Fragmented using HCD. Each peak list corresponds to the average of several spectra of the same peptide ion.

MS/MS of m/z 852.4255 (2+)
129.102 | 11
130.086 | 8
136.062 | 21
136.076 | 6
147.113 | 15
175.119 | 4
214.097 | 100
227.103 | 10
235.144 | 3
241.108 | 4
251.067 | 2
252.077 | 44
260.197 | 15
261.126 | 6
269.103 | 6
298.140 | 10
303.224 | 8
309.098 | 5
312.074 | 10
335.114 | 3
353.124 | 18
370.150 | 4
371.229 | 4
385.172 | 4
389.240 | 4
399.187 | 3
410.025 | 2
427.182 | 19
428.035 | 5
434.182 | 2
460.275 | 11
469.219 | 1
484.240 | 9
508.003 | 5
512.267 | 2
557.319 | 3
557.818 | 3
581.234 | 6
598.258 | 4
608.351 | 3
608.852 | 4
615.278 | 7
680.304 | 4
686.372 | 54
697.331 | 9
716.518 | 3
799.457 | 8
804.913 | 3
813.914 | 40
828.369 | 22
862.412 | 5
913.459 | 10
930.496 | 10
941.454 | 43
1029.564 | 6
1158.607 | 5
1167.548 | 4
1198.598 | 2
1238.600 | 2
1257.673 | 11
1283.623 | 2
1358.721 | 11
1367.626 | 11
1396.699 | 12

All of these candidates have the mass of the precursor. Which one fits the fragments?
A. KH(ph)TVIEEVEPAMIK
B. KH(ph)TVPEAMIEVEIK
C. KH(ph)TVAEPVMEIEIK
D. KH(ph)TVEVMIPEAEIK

D = KH(ph)TVEVMIPEAEIK. Matches among the b and y ions: 5 for A, 6 for B, 6 for C and 11 for D.

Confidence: 0.99
Assigned peaks: y_6 686.372 | internal-PEAE 427.182 | y_2 260.197 | y_1 147.113 | y_11 1257.673 | y_12 1358.721 | y_4 460.275 | y_1-H2O 129.102 | internal-PEA 298.140 | y_8 930.496 | y_7 799.457 | y_1-NH3 130.086 | y_9 1029.564 | y_10 1158.607 | y_3-H2O 371.229 | y_3 389.240